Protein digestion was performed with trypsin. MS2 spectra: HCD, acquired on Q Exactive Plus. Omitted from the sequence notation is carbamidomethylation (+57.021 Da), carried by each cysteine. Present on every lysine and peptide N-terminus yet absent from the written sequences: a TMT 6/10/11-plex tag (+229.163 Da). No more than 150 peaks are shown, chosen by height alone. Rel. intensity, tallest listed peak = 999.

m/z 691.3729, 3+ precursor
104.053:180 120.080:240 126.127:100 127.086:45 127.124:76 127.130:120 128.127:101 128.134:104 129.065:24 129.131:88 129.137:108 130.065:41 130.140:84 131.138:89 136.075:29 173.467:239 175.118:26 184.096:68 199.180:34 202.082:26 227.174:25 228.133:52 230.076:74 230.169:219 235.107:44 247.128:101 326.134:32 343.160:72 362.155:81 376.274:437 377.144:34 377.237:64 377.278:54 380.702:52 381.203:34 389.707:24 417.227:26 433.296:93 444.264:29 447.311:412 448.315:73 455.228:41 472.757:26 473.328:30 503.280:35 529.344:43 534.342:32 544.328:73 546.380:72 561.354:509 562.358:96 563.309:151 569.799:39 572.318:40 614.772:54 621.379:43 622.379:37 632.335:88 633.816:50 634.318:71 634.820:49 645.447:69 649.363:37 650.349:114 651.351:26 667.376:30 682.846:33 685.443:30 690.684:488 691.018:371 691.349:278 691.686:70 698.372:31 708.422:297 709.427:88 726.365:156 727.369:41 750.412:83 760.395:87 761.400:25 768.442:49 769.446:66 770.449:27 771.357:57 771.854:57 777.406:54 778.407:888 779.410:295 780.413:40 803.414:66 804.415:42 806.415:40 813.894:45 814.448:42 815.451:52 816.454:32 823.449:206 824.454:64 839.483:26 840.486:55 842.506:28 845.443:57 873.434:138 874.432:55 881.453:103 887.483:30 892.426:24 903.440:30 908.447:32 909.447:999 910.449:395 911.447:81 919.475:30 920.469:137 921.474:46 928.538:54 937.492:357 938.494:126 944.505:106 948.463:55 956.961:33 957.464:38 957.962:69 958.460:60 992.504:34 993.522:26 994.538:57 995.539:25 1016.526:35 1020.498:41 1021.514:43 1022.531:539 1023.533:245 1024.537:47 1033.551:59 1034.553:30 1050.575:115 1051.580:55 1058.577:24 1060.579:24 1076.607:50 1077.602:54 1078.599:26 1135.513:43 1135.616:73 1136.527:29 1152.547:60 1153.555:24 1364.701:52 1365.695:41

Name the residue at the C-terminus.
K (lysine).

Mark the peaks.
376.274 [y1 +K], 447.311 [y2 +A], 561.354 [y3 +N], 708.422 [y4 +F], 823.449 [y5 +D], 937.492 [y6 +N], 1050.575 [y7 +L], 377.237 [b1 +F], 650.349 [b3 +WS], 778.407 [b4 +Q], 909.447 [b5 +M], 1022.531 [b6 +L], 1135.616 [b7 +L], 544.328 [y3-NH3], 806.415 [y5-NH3], 919.475 [y6-H2O], 920.469 [y6-NH3], 1033.551 [y7-NH3], 632.335 [b3-H2O], 760.395 [b4-H2O], 892.426 [b5-NH3], 750.412 [a4], 881.453 [a5], 994.538 [a6], 199.180 [internal LL-CO], 202.082 [internal ND-CO], 227.174 [internal LL], 228.133 [internal LN], 230.076 [internal ND], 343.160 [internal LND], 377.144 [internal NDF], 104.053 [immonium M], 120.080 [immonium F], 230.169 [whole tag], 126.127 [reporter ion], 127.124 [reporter ion], 127.130 [reporter ion], 128.127 [reporter ion], 128.134 [reporter ion], 129.131 [reporter ion], 129.137 [reporter ion], 130.140 [reporter ion], 131.138 [reporter ion], 377.278 [y1+i], 448.315 [y2+i], 562.358 [y3+i], 651.351 [b3+i], 709.427 [y4+i], 761.400 [b4-H2O+i], 779.410 [b4+i], 780.413 [b4+2i], 824.454 [y5+i], 910.449 [b5+i], 911.447 [b5+2i], 921.474 [y6-NH3+i], 938.494 [y6+i], 995.539 [a6+i], 1023.533 [b6+i], 1024.537 [b6+2i], 1034.553 [y7-NH3+i], 1051.580 [y7+i]

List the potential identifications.
FWSQMLLNDFNAK - secure

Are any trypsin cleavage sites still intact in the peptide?
Zero missed sites.

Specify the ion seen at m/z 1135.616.
The peak at m/z 1135.616 is the ion b7, which here means the first 7 residues (FWSQMLL), charge 1+.

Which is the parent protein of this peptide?
HTH La-type RNA-binding domain-containing protein (CTHT_0009940, G0S0G5, Chaetomium thermophilum), residues 960 to 972.

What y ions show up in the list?
y1, y2, y3, y4, y5, y6 and y7.